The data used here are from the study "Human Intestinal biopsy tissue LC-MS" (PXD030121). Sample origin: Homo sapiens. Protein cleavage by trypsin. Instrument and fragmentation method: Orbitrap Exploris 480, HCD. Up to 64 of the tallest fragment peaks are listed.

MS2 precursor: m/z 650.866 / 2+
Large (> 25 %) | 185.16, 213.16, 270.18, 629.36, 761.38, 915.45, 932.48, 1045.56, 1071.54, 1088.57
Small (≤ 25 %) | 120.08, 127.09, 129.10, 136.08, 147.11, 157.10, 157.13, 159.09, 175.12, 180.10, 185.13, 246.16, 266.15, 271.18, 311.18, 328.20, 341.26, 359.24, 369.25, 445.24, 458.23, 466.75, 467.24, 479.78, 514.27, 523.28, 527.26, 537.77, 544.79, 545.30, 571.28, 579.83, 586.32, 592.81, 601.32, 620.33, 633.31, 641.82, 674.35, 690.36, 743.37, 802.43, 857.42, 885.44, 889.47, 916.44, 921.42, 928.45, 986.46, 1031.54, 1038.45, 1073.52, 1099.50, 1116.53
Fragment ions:
| m/z | ion |
|---|---|
| 175.12 | y1 |
| 246.16 | y2 |
| 359.24 | y3 |
| 545.30 | y5 |
| 674.35 | y6 |
| 761.38 | y7 |
| 932.48 | y8 |
| 466.75 | y8^2 |
| 1031.54 | y9 |
| 1088.57 | y10 |
| 544.79 | y10^2 |
| 601.32 | y11^2 |
| 213.16 | b2 |
| 270.18 | b3 |
| 369.25 | b4 |
| 743.37 | y7-H2O |
| 915.45 | y8-NH3 |
| 458.23 | y8-NH3^2 |
| 1071.54 | y10-NH3 |
| 185.16 | a2 |
| 341.26 | a4 |
| 129.10 | int GV-CO |
| 157.10 | int GV |
| 328.20 | int GVK[Carbamyl] |
Proposed sequence: VIGVK[Carbamyl]SEGEIAR
Chance of being right: 90%
Also possible: none found
Elemental formula: C55H97N17O19
Share of listed intensity explained: 60%
Cleavages seen: 10 of 11
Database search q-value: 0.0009
Protein match: Rab GDP dissociation inhibitor beta (GDI2, P50395)
Organism: Homo sapiens
Order not fixed by the main ion series: G8-E9